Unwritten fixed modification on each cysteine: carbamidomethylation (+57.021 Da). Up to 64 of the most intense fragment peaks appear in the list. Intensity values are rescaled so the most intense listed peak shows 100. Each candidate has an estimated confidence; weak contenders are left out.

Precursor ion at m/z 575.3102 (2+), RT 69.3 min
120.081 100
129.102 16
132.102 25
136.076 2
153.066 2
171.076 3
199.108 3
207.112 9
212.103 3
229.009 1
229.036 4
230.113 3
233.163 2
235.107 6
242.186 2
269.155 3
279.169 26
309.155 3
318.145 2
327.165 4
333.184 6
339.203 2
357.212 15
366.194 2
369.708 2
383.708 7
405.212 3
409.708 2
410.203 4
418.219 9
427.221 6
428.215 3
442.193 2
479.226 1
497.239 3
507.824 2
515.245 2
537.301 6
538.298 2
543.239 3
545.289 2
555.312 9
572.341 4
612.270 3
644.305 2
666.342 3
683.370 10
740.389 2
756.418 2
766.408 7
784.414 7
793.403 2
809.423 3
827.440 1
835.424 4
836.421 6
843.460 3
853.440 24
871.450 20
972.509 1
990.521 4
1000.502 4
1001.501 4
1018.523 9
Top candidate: KLDPTQTSFL (almost certain)
Modified residues: none
Molecular formula: C52H84N12O17
Calculated monoisotopic mass: 1148.6077 Da
Error: -1.6 ppm
Intensity explained: 79%
Species: Homo sapiens
Neutral mass: 1148.606 Da
Stretches of unproven order: K1-L2, P4-T5
Ions assigned:
imm. F 120.081
y1 132.102
internal PT 199.108
internal SF-CO 207.112
internal TQ-H2O 212.103
internal TQ 230.113
internal SF 235.107
b2 242.186
b5-H2O²⁺ 269.155
y2 279.169
internal PTQ-H2O 309.155
internal PTQ 327.165
b6-H2O²⁺ 333.184
b3-H2O 339.203
b3 357.212
b7-H2O²⁺ 383.708
b8-H2O²⁺ 427.221
internal PTQT 428.215
internal DPTQ 442.193
internal PTQTS 515.245
b5-H2O 537.301
b5 555.312
b6-NH3 666.342
b6 683.370
a7 756.418
b7-H2O 766.408
b7 784.414
y7 793.403
a8 843.460
b8-H2O 853.440
b8 871.450
a9 990.521
b9-H2O 1000.502
b9-H2O iso1 1001.501
b9 1018.523

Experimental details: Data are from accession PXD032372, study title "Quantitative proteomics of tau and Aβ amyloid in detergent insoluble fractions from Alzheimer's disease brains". The sample originates from Homo sapiens. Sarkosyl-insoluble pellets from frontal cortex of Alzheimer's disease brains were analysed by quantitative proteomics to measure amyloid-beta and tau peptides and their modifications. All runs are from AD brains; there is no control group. The sample: material: frontal cortex; clinical group: Alzheimer's disease. The digesting enzyme was Lys-N. Spectra were acquired by HCD fragmentation; the instrument was Orbitrap Eclipse.